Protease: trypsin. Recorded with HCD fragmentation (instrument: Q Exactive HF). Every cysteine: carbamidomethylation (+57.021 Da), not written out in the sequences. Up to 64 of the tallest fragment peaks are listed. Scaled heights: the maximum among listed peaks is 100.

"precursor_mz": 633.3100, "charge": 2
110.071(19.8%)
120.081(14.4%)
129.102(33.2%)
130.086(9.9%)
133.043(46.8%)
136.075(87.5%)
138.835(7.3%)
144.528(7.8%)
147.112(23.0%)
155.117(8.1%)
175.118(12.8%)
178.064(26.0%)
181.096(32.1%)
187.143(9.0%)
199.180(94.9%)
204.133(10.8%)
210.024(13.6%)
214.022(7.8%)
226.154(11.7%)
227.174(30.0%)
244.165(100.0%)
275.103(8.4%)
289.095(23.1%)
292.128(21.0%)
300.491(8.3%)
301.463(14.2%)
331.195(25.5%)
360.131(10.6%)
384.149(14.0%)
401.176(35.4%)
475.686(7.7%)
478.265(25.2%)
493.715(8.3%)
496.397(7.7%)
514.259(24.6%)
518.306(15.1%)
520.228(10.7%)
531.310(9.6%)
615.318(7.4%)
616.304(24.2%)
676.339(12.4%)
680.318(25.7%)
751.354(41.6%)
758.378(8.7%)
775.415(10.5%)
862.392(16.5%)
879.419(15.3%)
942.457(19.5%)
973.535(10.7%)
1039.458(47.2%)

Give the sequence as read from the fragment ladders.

From precursor m/z 633.3100 and charge 2+, the neutral mass comes to 1264.605 Da.

The y series goes from the C-terminus, and its starting value is water plus a proton (19.018):
y1 147.112: +128.094 = K
y2 244.165: +97.053 = P
y3 331.195: +87.030 = S
y4 478.265: +147.070 = F
y6 680.318: +202.053 = perhaps D + S (order unknown)
y7 751.354: +71.036 = A
y8 879.419: +128.065 = Q
y9 1039.458: +160.039 = C(+57.02)
The last y ion falls 226.15 short of MH+, which corresponds to a gap consistent with L/I + L/I

What the steps support is [226.15]CQA[202.053]FSPK; they leave the rest open.

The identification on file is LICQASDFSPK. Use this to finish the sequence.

The gap of 226.15 is LI, calculated 226.168.
The gap of 202.053 is SD, calculated 202.059.
Whole peptide: calculated 1264.612 Da, measured 1264.605.

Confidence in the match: 99%
Annotated peaks: Imm-F (120.081), y1-H2O (129.102), y1-NH3 (130.086), Imm-C(cam) (133.043), y1 (147.112), a2 (199.180), y2-H2O (226.154), b2 (227.174), y2 (244.165), int(CQ) (289.095), y3 (331.195), int(CQA) (360.131), y4 (478.265), y9++ (520.228), y6 (680.318), y7 (751.354), y8-NH3 (862.392), y8 (879.419), y9 (1039.458)